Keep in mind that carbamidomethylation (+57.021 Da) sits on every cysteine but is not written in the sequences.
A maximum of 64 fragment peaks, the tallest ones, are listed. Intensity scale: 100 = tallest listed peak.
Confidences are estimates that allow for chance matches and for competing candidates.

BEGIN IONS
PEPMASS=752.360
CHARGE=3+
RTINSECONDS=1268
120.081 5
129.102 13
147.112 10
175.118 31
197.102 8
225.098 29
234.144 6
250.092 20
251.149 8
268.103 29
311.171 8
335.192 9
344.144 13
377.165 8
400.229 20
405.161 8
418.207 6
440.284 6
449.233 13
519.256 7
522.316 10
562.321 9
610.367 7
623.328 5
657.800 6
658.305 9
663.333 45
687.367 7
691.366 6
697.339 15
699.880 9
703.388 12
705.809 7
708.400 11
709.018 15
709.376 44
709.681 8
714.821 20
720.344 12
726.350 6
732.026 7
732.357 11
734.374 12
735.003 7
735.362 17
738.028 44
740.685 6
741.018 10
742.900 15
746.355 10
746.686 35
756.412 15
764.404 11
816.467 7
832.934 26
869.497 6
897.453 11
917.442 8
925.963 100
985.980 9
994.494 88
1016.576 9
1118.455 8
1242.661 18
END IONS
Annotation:
m/z 175.118: y1 +R
m/z 522.316: y4 +PHL
m/z 756.412: y6 +AY
m/z 869.497: y7 +I
m/z 1242.661: y10 +PEF
m/z 699.880: y11++ +R
m/z 764.404: y12++ +E
m/z 832.934: y13++ +H
m/z 897.453: y14++ +E
m/z 925.963: y15++ +G
m/z 994.494: y16++ +H
m/z 663.333: y16+++
m/z 709.018: y17+++ +H
m/z 268.103: b2 +(carb)-SH
m/z 405.161: b3 +H
m/z 691.366: y11-NH3++
m/z 985.980: y16-NH3++
m/z 250.092: b2-H2O
m/z 377.165: a3
m/z 746.355: precursor-H2O+++
m/z 746.686: precursor-NH3+++
m/z 251.149: internal-HL
m/z 120.081: F immonium
Putative peptide: (carb)-SHHGEHERPEFIAYPHLR
Posterior probability: 90%
Lower-ranked matches: -
Mods: carbamylation on the N-terminus | Formula: C100H143N33O28 | Calculated mass: 2254.0780 Da | Explained intensity: 52% | From protein: Cytochrome c oxidase subunit 6A1, mitochondrial (COX6A1, P12074) | Organism: Homo sapiens | Measured neutral mass: 2254.058 Da

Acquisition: The sample was obtained from Homo sapiens. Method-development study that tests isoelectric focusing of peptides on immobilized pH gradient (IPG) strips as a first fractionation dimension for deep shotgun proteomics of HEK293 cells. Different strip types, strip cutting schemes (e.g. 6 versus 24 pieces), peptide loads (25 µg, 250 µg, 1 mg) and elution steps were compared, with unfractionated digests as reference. The sample: run type: fraction series; strain: HEK293; material: cells; dose: 1 mg peptide; fraction: 04. The enzyme used for digestion was trypsin. Fragmentation was carried out by HCD.